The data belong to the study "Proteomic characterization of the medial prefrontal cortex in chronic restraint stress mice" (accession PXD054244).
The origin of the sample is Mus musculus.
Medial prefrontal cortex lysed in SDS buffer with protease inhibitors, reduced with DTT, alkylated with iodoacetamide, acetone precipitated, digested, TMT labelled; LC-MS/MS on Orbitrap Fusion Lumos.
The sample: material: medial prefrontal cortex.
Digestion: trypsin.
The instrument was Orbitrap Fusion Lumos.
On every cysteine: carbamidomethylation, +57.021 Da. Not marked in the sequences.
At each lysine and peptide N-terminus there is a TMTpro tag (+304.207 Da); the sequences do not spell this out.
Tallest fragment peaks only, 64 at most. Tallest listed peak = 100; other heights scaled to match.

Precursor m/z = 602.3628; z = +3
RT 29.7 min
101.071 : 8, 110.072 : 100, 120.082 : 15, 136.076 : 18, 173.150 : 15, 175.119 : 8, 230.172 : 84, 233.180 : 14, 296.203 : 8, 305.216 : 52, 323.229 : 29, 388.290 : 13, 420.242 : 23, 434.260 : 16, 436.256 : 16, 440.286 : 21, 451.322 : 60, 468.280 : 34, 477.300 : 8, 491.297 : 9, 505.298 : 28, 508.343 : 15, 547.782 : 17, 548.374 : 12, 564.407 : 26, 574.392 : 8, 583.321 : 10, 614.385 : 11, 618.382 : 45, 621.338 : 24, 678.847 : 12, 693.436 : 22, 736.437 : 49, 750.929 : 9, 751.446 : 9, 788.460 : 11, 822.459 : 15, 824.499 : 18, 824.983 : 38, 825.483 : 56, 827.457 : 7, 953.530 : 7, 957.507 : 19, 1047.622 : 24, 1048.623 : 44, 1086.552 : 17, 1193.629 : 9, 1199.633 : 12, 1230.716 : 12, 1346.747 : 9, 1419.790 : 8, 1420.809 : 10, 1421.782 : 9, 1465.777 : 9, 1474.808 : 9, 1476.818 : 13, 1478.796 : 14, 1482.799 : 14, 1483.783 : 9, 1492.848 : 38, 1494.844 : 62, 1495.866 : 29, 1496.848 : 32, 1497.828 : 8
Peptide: DKEMELK (high)
Chemical formula: C61[13C]21H140N12[15N]6O23S
Matched intensity: 16%
Bond coverage: 5 of 6
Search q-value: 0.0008
Protein match: Homer protein homolog 2 (Homer2, Q9QWW1)
Residues: 262-268
Species: Mus musculus
Residues the ladder does not order: M4-E5
Annotation:
451.322  y_1
564.407  y_2
824.499  y_4
953.530  y_5
420.242  b_1
491.297  b_3++
621.338  b_5++
305.216  cleaved tag